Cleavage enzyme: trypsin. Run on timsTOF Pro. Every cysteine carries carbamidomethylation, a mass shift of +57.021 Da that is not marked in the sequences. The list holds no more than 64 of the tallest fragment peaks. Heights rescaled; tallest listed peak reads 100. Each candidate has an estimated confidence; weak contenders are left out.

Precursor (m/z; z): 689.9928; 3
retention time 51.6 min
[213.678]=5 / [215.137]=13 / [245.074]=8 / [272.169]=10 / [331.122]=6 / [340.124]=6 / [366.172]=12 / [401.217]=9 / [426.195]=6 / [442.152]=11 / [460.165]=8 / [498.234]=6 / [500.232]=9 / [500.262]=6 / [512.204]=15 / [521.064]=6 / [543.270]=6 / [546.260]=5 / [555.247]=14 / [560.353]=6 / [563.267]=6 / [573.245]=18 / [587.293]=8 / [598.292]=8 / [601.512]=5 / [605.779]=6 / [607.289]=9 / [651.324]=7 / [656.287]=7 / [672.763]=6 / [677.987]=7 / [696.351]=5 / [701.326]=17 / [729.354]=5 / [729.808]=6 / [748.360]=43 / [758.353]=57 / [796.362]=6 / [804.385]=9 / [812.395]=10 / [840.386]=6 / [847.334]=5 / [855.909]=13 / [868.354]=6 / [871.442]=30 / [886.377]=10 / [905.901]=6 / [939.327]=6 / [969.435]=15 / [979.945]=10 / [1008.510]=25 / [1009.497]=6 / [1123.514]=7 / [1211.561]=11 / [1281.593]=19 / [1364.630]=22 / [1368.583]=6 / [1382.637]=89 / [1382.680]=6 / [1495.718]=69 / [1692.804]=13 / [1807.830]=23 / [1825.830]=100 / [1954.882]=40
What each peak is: 1825.830 -> y_16, 1382.637 -> y_12, 1495.718 -> y_13, 758.353 -> y_6, 748.360 -> y_13(2+), 1954.882 -> y_17, 871.442 -> y_7, 1008.510 -> y_8, 1807.830 -> y_16-H2O, 1364.630 -> y_12-H2O, 1281.593 -> y_11, 573.245 -> b_5, 701.326 -> y_5, 969.435 -> y_17-NH3(2+), 555.247 -> b_5-H2O, 1692.804 -> y_15-H2O, 855.909 -> y_15(2+), 215.137 -> a_2, 366.172 -> internal DHI, 812.395 -> y_14(2+), 272.169 -> y_2, 401.217 -> y_3, 587.293 -> y_4, 245.074 -> internal ED, 460.165 -> internal EDSQ, 1123.514 -> y_9, 340.124 -> internal SDH, 605.779 -> y_10(2+), 331.122 -> internal DSQ
Interpretation: IEDSQITASDHIGNWEPR (very strong)
Molecular formula: C88H134N26O32 | Calculated mass: 2066.9657 Da | Precursor mass error: -4.4 ppm | Intensity explained: 74% | Bond coverage: 16 of 17 | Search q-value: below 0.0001 | Neutral mass: 2066.957 Da | Order not fixed by the main ion series: P17-R18